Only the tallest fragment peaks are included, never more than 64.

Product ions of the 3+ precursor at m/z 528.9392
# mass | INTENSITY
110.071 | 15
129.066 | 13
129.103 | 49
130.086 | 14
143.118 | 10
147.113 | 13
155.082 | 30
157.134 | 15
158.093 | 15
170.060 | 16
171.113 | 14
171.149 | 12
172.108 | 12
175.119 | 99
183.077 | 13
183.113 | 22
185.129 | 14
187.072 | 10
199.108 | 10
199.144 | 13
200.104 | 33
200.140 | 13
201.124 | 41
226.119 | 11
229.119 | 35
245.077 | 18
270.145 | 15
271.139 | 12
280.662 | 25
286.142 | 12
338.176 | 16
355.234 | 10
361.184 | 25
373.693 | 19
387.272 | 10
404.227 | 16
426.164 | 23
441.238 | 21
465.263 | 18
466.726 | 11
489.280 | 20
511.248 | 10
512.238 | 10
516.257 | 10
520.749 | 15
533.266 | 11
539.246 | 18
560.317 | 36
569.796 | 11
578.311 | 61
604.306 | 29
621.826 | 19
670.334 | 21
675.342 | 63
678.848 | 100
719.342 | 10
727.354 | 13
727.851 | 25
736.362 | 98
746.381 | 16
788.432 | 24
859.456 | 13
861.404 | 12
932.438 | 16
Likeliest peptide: IDNSPEQEREIVR
Confidence: confident, 99%
Mods: none | Molecular formula: C65H109N21O25 | Bonds covered: 7 of 12
Fragment ions: 158.09 y1-NH3, 175.12 y1, 201.12 a2, 229.12 b2, 387.27 y3, 465.26 y7(2+), 569.80 y9-NH3(2+), 578.31 y9(2+), 621.83 y10(2+), 670.33 y11-NH3(2+), 678.85 y11(2+), 727.35 y12-H2O(2+), 727.85 y12-NH3(2+), 736.36 y12(2+)

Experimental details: Sample from Streptomyces peucetius subsp. caesius. Protease: trypsin. Mass spectrometer Q Exactive HF, fragmentation HCD.